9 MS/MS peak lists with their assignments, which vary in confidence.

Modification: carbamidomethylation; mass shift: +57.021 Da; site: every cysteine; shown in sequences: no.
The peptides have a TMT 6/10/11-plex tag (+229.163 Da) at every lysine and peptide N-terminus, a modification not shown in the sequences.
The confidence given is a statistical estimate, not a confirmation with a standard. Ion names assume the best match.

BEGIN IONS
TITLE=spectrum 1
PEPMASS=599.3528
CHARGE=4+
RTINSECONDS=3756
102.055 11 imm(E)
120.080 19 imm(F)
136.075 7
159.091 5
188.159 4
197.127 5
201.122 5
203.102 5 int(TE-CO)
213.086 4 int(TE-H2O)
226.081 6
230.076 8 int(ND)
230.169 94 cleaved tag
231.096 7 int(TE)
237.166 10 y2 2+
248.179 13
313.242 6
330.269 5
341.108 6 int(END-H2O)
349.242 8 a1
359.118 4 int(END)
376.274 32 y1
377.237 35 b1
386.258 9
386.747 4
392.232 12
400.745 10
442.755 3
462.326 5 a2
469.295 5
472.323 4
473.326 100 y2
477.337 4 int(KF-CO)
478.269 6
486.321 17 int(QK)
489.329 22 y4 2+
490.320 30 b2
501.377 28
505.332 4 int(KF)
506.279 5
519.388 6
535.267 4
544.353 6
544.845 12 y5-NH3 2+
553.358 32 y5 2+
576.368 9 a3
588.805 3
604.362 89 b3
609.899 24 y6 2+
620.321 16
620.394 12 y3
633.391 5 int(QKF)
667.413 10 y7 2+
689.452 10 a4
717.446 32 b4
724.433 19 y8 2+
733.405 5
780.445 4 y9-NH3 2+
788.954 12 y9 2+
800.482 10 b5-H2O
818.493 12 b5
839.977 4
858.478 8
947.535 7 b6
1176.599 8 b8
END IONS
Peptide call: FLNLTENDIQKFPK (confident)
PTMs: only the fixed ones; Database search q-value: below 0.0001

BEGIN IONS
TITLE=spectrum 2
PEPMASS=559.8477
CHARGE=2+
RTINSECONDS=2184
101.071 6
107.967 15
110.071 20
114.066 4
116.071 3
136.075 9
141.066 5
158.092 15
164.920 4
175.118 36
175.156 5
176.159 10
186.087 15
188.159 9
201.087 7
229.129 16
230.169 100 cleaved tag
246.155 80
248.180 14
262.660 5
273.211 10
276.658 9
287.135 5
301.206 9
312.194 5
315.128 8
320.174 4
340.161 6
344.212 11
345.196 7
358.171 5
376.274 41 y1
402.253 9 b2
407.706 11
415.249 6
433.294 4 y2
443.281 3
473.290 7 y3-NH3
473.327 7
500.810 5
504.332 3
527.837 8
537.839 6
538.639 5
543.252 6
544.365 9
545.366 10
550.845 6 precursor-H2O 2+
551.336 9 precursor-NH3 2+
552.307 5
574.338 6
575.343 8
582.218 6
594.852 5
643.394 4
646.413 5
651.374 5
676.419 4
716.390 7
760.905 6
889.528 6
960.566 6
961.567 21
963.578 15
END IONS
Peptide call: TALNGGK (tentative)

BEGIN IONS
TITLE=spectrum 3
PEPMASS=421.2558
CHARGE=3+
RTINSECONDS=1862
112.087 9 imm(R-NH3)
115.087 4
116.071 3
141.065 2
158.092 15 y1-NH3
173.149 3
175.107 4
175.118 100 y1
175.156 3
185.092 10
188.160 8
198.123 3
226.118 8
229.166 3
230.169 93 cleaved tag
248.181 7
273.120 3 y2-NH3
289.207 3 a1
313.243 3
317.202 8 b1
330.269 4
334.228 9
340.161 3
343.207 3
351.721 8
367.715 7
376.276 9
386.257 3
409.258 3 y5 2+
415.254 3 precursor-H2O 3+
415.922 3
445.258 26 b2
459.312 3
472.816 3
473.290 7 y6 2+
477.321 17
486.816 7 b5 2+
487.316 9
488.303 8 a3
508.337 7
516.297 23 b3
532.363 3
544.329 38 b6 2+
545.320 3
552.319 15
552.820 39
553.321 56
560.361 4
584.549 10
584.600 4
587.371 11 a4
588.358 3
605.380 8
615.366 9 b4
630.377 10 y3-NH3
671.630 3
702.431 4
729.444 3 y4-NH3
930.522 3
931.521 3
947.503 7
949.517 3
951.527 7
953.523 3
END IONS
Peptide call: SQAVKDR (confident)
PTMs: only the fixed ones; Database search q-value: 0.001

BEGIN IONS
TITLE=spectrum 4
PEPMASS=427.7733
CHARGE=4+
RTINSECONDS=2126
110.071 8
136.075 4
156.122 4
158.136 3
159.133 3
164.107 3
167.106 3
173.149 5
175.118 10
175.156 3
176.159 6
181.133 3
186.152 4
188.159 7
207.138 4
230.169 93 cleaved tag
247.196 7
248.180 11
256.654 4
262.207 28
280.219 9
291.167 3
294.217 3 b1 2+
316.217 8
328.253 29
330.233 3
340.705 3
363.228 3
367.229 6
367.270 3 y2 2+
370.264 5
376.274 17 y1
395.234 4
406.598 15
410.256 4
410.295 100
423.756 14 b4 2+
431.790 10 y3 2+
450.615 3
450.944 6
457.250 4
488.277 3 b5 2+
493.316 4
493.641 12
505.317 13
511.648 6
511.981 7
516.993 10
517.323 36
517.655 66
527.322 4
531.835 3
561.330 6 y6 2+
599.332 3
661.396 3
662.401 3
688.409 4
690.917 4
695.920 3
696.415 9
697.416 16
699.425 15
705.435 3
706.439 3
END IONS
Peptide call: KGSDEKK (fairly confident)
PTMs: only the fixed ones; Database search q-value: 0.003

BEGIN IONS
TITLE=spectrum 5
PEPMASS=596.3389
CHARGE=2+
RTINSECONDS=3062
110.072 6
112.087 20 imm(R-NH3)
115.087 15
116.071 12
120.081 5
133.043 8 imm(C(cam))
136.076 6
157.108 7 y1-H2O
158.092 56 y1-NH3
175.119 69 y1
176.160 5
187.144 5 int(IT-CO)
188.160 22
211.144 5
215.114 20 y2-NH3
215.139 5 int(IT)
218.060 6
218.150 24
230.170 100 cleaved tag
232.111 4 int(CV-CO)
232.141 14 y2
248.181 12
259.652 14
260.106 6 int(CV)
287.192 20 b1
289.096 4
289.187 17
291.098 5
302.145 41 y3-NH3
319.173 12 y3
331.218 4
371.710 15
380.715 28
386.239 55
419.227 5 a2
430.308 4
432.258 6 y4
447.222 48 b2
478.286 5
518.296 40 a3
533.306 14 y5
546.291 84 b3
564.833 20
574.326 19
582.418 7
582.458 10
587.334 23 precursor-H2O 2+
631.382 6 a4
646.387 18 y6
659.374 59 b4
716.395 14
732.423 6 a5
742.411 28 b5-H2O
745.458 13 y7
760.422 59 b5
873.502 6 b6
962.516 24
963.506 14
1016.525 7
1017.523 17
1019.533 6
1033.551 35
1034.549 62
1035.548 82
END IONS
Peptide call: GCVITISGR (confident)
PTMs: only the fixed ones; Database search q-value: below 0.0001

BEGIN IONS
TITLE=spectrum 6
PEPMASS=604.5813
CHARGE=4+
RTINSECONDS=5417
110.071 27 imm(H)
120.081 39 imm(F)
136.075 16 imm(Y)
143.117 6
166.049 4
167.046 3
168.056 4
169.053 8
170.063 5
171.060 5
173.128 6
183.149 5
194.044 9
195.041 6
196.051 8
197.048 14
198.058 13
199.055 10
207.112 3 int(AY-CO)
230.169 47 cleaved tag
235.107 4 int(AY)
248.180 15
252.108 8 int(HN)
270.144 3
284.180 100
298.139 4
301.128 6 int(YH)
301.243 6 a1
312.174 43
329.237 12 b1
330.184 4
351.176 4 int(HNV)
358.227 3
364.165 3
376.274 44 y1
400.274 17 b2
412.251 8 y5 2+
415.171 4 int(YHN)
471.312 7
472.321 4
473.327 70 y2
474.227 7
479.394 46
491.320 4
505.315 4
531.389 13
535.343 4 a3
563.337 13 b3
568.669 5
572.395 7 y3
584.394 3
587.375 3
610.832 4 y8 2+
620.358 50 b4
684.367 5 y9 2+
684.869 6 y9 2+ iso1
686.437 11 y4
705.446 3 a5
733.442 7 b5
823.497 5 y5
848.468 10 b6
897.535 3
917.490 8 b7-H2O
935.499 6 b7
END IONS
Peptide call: VAYGIDSLFSFYHNVPK (confident)
PTMs: only the fixed ones; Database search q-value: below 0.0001

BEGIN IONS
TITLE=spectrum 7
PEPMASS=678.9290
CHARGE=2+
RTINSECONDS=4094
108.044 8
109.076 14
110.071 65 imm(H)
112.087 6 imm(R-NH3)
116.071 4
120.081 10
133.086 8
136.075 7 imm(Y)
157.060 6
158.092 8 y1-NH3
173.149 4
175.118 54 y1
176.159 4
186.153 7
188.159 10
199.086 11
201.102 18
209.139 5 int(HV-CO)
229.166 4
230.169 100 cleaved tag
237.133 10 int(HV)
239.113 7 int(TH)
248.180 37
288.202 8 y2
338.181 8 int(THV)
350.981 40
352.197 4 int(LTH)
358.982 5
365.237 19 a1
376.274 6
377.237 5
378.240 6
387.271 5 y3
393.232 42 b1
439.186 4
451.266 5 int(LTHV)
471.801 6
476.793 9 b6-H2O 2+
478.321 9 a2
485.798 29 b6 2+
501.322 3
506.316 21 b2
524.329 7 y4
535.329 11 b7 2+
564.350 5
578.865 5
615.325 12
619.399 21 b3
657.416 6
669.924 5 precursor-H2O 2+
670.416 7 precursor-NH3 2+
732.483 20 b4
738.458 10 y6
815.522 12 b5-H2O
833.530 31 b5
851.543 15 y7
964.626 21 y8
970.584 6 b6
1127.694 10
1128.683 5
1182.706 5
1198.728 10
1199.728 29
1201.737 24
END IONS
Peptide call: YIILTHVIR (confident)
PTMs: only the fixed ones; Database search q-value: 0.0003

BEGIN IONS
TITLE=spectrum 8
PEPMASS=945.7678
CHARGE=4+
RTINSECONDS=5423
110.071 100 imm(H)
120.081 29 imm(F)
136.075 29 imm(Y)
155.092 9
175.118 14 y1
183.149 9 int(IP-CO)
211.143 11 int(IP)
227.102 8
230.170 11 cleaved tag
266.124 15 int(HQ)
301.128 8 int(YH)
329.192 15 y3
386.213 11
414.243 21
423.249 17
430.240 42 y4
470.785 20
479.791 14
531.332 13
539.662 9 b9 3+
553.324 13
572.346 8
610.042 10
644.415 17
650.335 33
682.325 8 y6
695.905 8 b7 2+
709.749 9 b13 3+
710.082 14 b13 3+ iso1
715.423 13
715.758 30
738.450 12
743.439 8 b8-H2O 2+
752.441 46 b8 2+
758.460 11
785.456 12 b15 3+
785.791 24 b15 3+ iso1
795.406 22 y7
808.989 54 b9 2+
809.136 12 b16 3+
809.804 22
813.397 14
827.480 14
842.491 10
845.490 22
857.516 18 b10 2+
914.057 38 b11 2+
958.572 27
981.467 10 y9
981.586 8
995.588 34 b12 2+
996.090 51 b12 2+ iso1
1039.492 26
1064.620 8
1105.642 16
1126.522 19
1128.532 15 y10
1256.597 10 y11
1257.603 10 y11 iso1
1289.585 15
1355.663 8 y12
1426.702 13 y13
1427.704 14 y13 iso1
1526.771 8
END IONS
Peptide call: LKEREEFLIPIYHQVAVQFADLHDTPGR (confident)
PTMs: only the fixed ones; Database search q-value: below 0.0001

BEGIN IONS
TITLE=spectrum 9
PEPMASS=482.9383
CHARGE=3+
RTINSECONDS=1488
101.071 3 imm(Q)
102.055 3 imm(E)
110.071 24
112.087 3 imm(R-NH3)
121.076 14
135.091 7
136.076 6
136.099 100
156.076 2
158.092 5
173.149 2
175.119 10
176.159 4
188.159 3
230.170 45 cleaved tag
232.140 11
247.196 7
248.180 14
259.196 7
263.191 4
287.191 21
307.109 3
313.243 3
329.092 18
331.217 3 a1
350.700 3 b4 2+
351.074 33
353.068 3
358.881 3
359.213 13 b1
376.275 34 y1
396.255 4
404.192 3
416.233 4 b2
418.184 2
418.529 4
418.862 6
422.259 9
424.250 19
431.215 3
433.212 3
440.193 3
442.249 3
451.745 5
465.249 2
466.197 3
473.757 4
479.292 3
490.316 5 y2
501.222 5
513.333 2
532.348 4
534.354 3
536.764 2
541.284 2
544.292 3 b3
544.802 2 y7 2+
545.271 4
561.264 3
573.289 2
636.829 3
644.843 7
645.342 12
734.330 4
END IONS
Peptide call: EGQRQENK (fairly confident)
PTMs: only the fixed ones; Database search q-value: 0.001

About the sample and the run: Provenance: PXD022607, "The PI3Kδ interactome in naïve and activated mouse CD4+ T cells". Sample: Mus musculus. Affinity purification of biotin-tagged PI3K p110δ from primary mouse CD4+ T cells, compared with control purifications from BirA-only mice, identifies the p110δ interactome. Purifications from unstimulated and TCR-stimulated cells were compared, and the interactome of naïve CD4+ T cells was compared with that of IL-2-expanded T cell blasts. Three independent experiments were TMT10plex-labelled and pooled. Experimental condition: material: CD4+ T cell blasts; extract: streptavidin affinity purification; mixed: p110δ-AviTag vs control pull-down, unstimulated vs TCR-stimulated. Digest: trypsin. MS/MS on Q Exactive Plus, fragmentation by HCD.